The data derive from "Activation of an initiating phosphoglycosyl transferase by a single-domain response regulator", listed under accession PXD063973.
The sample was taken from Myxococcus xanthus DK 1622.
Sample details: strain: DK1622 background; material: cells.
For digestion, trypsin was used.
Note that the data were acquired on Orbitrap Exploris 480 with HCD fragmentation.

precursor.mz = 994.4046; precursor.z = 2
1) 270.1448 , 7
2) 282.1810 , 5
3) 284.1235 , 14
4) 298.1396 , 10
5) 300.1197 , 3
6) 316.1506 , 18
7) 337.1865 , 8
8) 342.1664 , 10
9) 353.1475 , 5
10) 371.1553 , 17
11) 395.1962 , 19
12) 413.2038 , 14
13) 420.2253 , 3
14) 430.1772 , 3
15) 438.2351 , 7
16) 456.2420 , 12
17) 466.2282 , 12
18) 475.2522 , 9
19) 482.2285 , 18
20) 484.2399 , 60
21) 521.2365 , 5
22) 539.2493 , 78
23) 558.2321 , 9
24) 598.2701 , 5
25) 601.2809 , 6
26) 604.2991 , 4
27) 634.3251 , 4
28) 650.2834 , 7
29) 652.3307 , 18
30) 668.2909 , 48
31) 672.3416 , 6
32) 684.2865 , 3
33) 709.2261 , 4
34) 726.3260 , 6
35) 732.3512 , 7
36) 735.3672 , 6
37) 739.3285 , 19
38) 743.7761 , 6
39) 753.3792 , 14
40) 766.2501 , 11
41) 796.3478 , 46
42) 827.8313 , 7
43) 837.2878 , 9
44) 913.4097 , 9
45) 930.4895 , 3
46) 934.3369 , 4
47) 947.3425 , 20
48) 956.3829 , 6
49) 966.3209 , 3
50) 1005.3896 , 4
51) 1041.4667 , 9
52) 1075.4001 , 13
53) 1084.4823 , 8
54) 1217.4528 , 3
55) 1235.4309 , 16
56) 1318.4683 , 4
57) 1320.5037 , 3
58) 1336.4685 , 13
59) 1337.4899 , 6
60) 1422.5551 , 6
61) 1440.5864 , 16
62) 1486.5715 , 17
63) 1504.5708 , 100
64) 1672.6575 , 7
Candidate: ISDPAPATC[Carbamidomethyl]GAC[Trioxidation]GAEGSM[Oxidation]TK 90%
Mods: carbamidomethylation on C9, trioxidation on C12 and oxidation on M18
Chemical formula: C76H126N22O34S3
Theoretical neutral mass: 1986.7969 Da
Precursor error: -1.1 ppm
Share of listed intensity explained: 84%
Backbone bonds with an ion: 13 of 19
Source protein: Regulatory protein, FmdB family (MXAN_3699, Q1D637)
Residues: 21-40
Taxon: Myxococcus xanthus
Residues the ladder does not order: I1-D3, P6-A7, G10-A11, M18-K20
Matched peaks:
  270.1448 PAT internal
  284.1235 DPA internal
  298.1396 b3-H2O
  300.1197 SDP internal
  316.1506 b3
  337.1865 PAPA internal
  371.1553 SDPA internal
  395.1962 y3
  413.2038 b4
  430.1772 PATC[Carbamidomethyl] internal
  438.2351 PAPAT internal
  456.2420 a5
  466.2282 b5-H2O
  475.2522 y5-CH4SO
  482.2285 y4
  484.2399 b5
  521.2365 y5-H2O
  539.2493 y5
  558.2321 PATC[Carbamidomethyl]GA internal
  634.3251 b7-H2O
  650.2834 y6-H2O
  652.3307 b7
  668.2909 y6
  732.3512 y8-CH4SO
  735.3672 b8-H2O
  739.3285 y7
  743.7761 y15-H2O(2+)
  753.3792 b8
  796.3478 y8
  827.8313 y17-H2O(2+)
  913.4097 b9
  947.3425 y9
  1041.4667 b11
  1075.4001 y11
  1235.4309 y12
  1318.4683 y13-H2O
  1336.4685 y13
  1486.5715 y15-H2O
  1504.5708 y15
  1672.6575 y17